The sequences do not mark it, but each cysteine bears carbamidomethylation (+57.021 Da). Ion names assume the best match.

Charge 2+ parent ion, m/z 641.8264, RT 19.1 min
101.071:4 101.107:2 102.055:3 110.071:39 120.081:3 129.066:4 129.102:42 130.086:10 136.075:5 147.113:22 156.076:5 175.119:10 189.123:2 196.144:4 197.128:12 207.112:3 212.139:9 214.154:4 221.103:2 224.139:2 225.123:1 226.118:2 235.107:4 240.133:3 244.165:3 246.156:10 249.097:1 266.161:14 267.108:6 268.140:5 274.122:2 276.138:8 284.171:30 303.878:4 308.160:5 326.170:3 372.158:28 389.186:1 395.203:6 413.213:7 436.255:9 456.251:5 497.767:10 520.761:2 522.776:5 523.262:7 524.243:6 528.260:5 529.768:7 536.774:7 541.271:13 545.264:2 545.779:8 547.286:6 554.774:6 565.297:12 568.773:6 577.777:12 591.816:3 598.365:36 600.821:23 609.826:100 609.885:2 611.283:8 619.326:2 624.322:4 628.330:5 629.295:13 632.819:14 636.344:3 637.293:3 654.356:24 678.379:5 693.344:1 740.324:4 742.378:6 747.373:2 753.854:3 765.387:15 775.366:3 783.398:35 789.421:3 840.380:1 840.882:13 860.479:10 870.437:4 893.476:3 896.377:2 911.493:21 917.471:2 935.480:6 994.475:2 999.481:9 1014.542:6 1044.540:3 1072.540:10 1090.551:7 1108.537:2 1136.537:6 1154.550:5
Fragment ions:
147.113 y1 +K
284.171 y2 +H
413.213 y3 +E
541.271 y4 +Q
654.356 y5 +I
783.398 y6 +E
911.493 y7 +K
456.251 y7++
529.768 y8++ +M(+15.99)
225.123 b2 +(-17.03)-QI
372.158 b3 +M(+15.99)
629.295 b5 +KE
742.378 b6 +I
870.437 b7 +Q
999.481 b8 +E
1136.537 b9 +H
568.773 b9++
129.102 y1-H2O
130.086 y1-NH3
266.161 y2-H2O
395.203 y3-H2O
523.262 y4-H2O
524.243 y4-NH3
636.344 y5-H2O
765.387 y6-H2O
893.476 y7-H2O
497.767 y8-CH4SO++
520.761 y8-H2O++
207.112 b2-H2O
308.160 b3-CH4SO
436.255 b4-CH4SO
565.297 b5-CH4SO
611.283 b5-H2O
678.379 b6-CH4SO
935.480 b8-CH4SO
1072.540 b9-CH4SO
197.128 a2
1108.537 a9
609.826 precursor-CH4SO++
632.819 precursor-H2O++
249.097 internal-EH-H2O
267.108 internal-EH
276.138 internal-M(+15.99)K
101.071 imm. Q
101.107 imm. K
102.055 imm. E
110.071 imm. H
Putative peptide: (-17.03)-QIM(+15.99)KEIQEHK (99%)
Molecular formula: C55H91N15O18S
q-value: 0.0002
Protein's organism: Homo sapiens

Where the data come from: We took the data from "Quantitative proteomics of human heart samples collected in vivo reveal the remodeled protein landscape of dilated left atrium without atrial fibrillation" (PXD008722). Material from Homo sapiens was analysed. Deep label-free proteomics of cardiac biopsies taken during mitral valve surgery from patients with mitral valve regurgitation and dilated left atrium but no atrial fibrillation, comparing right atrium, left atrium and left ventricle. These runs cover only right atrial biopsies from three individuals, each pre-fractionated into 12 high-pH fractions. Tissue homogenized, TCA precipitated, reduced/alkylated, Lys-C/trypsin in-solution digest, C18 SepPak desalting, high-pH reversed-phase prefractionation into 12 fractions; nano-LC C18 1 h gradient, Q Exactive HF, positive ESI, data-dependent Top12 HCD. Cleaved with trypsin. Fragmentation technique: HCD.